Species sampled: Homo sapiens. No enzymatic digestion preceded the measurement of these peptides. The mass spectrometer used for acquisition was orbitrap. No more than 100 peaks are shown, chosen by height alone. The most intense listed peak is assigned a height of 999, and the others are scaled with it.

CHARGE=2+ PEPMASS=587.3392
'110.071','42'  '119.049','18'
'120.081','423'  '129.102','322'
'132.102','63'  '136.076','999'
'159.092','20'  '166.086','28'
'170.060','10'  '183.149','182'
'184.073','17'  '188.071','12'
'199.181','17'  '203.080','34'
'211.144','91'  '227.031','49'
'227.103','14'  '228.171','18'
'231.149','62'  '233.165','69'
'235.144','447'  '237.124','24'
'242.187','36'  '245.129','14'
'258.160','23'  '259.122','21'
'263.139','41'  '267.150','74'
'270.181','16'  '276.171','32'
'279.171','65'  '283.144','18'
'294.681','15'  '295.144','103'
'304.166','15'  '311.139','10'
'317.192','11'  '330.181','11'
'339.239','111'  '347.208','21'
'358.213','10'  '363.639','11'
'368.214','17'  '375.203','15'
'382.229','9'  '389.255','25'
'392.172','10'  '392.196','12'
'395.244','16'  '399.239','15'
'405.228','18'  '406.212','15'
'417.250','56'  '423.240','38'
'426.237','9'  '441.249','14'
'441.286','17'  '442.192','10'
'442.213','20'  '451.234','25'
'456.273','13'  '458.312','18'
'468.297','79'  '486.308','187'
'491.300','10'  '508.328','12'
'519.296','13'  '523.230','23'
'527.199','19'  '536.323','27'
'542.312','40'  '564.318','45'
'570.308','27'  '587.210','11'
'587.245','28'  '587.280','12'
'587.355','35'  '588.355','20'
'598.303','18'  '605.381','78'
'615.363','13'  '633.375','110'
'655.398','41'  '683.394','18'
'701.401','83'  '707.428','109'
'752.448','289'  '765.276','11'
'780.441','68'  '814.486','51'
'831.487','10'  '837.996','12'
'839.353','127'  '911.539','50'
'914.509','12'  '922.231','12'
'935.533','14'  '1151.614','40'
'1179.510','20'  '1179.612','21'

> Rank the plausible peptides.
* VYPLKFFFL - high

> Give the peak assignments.
120.081	Imm-F
132.102	y1
136.076	Imm-Y
183.149	internal-PL-CO
211.144	internal-PL
235.144	a2
242.187	internal-LK
245.129	b2-H2O
263.139	b2
267.150	internal-FF-CO
276.171	internal-KF
279.171	y2
295.144	internal-FF
339.239	internal-PLK
389.255	internal-LKF
423.240	internal-KFF
426.237	y3
442.213	internal-FFF
456.273	y7 2+
486.308	internal-PLKF
536.323	internal-LKFF
570.308	internal-KFFF
633.375	internal-PLKFF
701.401	y5
780.441	internal-PLKFFF
814.486	y6
911.539	y7